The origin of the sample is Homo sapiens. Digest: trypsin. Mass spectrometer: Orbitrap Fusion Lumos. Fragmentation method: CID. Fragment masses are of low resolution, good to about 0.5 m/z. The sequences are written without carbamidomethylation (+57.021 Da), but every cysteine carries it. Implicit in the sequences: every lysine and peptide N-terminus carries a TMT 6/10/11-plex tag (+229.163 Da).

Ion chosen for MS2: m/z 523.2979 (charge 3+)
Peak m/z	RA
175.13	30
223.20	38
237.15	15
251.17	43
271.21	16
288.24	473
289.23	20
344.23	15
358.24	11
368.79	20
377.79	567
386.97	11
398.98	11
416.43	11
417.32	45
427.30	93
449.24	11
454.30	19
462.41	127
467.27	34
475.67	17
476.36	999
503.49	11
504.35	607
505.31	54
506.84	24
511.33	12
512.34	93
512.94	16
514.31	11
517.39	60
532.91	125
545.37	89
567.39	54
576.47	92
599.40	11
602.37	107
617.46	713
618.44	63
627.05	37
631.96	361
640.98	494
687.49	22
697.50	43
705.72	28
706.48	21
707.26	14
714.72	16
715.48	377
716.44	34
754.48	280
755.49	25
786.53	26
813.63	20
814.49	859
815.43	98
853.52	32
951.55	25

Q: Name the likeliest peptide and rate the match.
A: WEGLVHISELR
ID confidence: almost certain, 99%

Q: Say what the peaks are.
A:
175.13  y1
288.24  y2
377.79  y6++
417.32  y3
427.30  y7++
476.36  b6++
504.35  y4
505.31  y4 13C
512.34  y9++
532.91  b7++
545.37  b2
567.39  b8-H2O++
576.47  b8++
602.37  b3
617.46  y5
618.44  y5 13C
631.96  b9-H2O++
640.98  b9++
687.49  a4
715.48  b4
716.44  b4 13C
754.48  y6
755.49  y6 13C
814.49  b5
815.43  b5 13C
853.52  y7
951.55  b6

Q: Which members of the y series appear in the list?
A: y1, y2, y3, y4, y5, y6, y7 and y9.